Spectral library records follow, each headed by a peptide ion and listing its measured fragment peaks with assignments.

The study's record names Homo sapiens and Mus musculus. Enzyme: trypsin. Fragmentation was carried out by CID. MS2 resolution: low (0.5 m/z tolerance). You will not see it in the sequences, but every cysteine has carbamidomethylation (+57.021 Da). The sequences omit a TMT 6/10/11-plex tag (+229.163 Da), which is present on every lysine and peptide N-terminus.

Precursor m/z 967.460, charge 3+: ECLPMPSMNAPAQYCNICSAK
-----
376.3   1482 y1+
430.1   395
447.2   959 y2+
473.3   1454
501.5   394
534.3   1099 y3+
535.4   355 y3+ isotope
586.0   461
623.1   467
624.0   545
632.1   1241 b3+
633.1   427 b3+ isotope
659.1   977
662.4   483
676.4   420
677.7   616
680.8   5518 b10++
687.4   2383
694.6   4187 y4+
762.0   826
762.7   419
770.9   7451 y11++
772.0   915
773.1   420
783.4   490
806.6   1560 y12++
807.5   790
821.7   394
830.4   438
836.9   341
860.2   6377 b5+
861.1   879 b5+ isotope
861.7   669
863.5   965 y13++
902.1   847
910.0   552
910.8   1023 b14++
911.4   521
921.3   1368 y6+
922.3   491 y6+ isotope
929.4   477
931.3   895
937.9   462
949.4   576
953.5   1028
958.9   738
1012.7   894
1013.4   378
1021.1   5898 y16++
1022.1   698
1046.5   688
1047.6   796
1068.1   588
1072.1   344
1081.3   1582 y7+
1082.4   368 y7+ isotope
1095.4   464
1104.0   10000 b17++
1105.1   524
1109.0   391
1117.8   475
1134.6   583
1135.5   628
1151.3   401
1152.6   1027
1165.5   640
1166.4   429
1173.3   425
1175.3   702 b8+
1176.2   562 b8+ isotope
1192.5   333
1197.4   345
1207.6   345
1218.6   942 b19-H2O++
1226.3   349
1244.3   1214 y8+
1245.3   813 y8+ isotope
1247.5   2563
1248.5   789
1254.1   2659 b20-H2O++
1257.7   380
1262.2   559
1263.2   456
1271.5   385
1289.4   1313 b9+
1290.7   379
1348.5   714
1360.2   4475 b10+
1361.2   3022 b10+ isotope
1362.3   767
1372.8   809
1461.3   1179
1462.3   453
1523.2   375
1528.2   873
1529.2   367
1540.2   2341
1541.1   1194
1541.8   347
1656.4   510
-----
Assignment confidence: 99%

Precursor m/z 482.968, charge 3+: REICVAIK
-----
157.1   163
172.9   115
175.1   118
193.6   344 b1++
219.1   136
222.4   113
230.1   944
232.0   142
244.2   850
245.2   117
258.2   1063 b2++
292.2   414
300.7   185
306.5   305
314.8   677 b3++
326.7   169
331.2   189
340.7   369
344.2   126
349.2   1188
359.3   195
372.2   149
373.0   116
375.1   208
376.2   5347 y1+
377.2   574 y1+ isotope
380.8   1331
384.8   254
386.2   679 b1+
387.0   152
390.3   456
394.7   3210 b4++
398.8   386
421.3   113
430.3   4106
433.2   146
434.3   384
435.7   217
444.2   3774 b5++
446.8   249
449.5   119
450.6   193
452.6   2615
457.6   153
459.7   114
461.6   150
462.7   147
465.8   2140
467.5   132
471.0   660
474.0   1001
475.2   184
476.9   1165 p-H2O+++
488.3   136
489.3   3652 y2+
490.4   471 y2+ isotope
498.1   324
507.2   182
507.9   134
514.0   138
515.2   198
522.4   392
536.3   1888 b7++
545.4   1004
559.4   247
560.3   4377 y3+
561.4   757 y3+ isotope
592.3   161
599.9   174
609.4   1038
611.3   889 b3-NH3+
612.4   133 b3-NH3+ isotope
628.3   317 b3+
629.6   146
636.6   1224
638.0   803
645.4   10000
646.8   4490
659.3   1438 y4+
660.5   685
680.2   547
691.4   243
697.5   429
735.3   148
771.5   1210
788.4   229 b4+
790.4   116
808.3   124
810.4   138
819.3   212 y5+
859.4   178
870.4   280
887.3   316 b5+
888.4   143 b5+ isotope
932.4   358 y6+
941.4   313
958.5   538 b6+
959.5   210 b6+ isotope
1071.5   344 b7+
1072.6   112 b7+ isotope
-----
Assignment confidence: 99%